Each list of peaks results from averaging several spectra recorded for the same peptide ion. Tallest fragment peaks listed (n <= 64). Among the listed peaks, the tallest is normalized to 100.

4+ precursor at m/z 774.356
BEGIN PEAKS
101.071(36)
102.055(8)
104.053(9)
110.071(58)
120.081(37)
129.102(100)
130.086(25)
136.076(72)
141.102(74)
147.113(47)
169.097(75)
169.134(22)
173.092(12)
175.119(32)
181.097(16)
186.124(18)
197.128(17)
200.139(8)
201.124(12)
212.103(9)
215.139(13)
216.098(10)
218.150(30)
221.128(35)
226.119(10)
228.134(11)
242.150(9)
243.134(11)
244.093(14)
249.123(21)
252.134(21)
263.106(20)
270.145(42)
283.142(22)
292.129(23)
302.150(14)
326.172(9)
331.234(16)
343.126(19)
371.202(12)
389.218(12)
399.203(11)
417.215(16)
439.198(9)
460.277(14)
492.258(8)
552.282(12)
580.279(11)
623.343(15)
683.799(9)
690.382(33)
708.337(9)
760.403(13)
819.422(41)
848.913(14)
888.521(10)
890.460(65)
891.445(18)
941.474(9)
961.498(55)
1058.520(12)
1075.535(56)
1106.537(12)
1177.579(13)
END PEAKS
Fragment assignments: 101.071 imm Q; 102.055 imm E; 104.053 imm M; 110.071 imm H; 120.081 imm F; 129.102 y1-H2O; 130.086 y1-NH3; 136.076 imm Y; 141.102 a2; 147.113 y1; 169.097 b2; 169.134 internal PV-CO; 173.092 internal AT; 186.124 internal GK; 197.128 internal PV; 200.139 y2-H2O; 201.124 y2-NH3; 215.139 internal EL-CO; 216.098 internal SQ; 218.150 y2; 221.128 internal TF-CO; 242.150 a3; 243.134 internal EL; 244.093 internal QD; 249.123 internal TF; 252.134 b3-H2O; 270.145 b3; 292.129 internal YQ; 326.172 internal PVE; 331.234 y3; 389.218 a4; 399.203 b4-H2O; 417.215 b4; 439.198 internal FYQ; 460.277 y4; 552.282 a5; 580.279 b5; 623.343 y5; 708.337 b6; 760.403 y6; 848.913 y15++; 891.445 y7; 941.474 y17++; 1106.537 y9; 1177.579 y10
Possible peptides:
1. PATFYQM(ox)QDN(deam)GKPVEGHASQMHYELAK - 0.99
Modifications: oxidation on M7 and deamidation on N10; Elemental formula: C135H200N36O44S2; Monoisotopic mass: 3093.3961 Da; Share of listed intensity explained: 70%; Backbone bonds with an ion: 16 of 26

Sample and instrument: The sample derives from Escherichia coli. MS/MS fragmentation: HCD.